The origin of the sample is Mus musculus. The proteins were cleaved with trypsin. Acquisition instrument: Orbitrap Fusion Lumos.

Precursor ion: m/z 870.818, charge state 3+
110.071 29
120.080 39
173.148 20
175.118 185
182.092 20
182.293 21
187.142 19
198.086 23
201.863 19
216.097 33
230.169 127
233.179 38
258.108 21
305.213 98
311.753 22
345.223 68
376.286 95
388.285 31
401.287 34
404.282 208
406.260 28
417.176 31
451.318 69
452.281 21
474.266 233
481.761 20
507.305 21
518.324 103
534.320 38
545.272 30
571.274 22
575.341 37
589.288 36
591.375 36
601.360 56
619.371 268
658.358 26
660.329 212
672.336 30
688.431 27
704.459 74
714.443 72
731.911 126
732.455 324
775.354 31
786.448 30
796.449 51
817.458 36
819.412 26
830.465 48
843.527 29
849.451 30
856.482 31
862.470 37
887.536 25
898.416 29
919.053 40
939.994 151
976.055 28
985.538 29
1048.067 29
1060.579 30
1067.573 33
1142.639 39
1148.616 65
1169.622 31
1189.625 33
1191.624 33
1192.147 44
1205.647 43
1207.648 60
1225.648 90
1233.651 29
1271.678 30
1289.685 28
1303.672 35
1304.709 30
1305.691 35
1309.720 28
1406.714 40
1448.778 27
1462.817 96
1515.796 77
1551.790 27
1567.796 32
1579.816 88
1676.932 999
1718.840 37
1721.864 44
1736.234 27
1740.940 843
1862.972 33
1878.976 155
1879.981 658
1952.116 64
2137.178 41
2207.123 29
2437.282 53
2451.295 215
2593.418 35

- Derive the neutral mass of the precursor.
  2609.432 Da [(m/z − 1.00728) × 3].

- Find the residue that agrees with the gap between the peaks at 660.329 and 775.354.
  A gap of 115.025 fits aspartate (D), residue mass 115.027.

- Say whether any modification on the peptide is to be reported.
  Yep: a TMTpro tag on the N-terminus and a TMTpro tag on K12.

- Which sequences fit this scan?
  [+304.2071]-VNTIPGFDGVVK[+304.2071]DADEAVR, very high

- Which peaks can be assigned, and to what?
  120.080: imm F, 175.118: y1, 305.213: intact tag, 345.223: y3, 376.286: a1, 404.282: b1, 417.176: internal-PGFD, 474.266: y4, 518.324: b2, 589.288: y5, 591.375: a3, 601.360: b3-H2O, 619.371: b3, 660.329: y6, 704.459: a4, 714.443: b4-H2O, 731.911: y11 2+, 732.455: b4, 775.354: y7, 939.994: y15 2+, 976.055: b13 2+, 1060.579: b15-NH3 2+, 1148.616: b8, 1205.647: b9, 1207.648: y8, 1289.685: y9-NH3, 1304.709: b10, 1462.817: y11, 1878.976: y15, 2137.178: b15

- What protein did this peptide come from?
  Propionyl-CoA carboxylase alpha chain, mitochondrial (Pcca, Q91ZA3), residues 185 to 203.

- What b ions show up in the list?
  b1, b2, b3, b4, b8, b9, b10, b13 and b15.

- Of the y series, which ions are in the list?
  y1, y3, y4, y5, y6, y7, y8, y11 and y15.